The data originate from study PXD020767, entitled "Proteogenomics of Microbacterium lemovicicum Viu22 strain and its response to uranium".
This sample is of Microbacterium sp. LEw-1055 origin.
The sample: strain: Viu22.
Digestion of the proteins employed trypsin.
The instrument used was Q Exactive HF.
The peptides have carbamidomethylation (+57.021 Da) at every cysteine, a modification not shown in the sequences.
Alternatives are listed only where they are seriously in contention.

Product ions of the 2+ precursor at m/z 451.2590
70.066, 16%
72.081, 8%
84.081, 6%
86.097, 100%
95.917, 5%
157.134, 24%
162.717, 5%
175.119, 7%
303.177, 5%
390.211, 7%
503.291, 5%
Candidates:
  IADVLSQR: 99%
Modified residues: none
Formula: C38H68N12O13
Calculated mass: 900.5029 Da
Mass error: +0.6 ppm
Explained intensity: 83%
Bonds covered: 4 of 7
Precursor neutral mass: 900.503 Da
Residues whose order the peaks leave open: I1-V4
Interpreted peaks:
70.066, 16% unassigned
72.081, 8% Imm-V
84.081, 6% unassigned
86.097, 100% Imm-L/I
95.917, 5% unassigned
157.134, 24% a2
162.717, 5% unassigned
175.119, 7% y1
303.177, 5% y2
390.211, 7% y3
503.291, 5% y4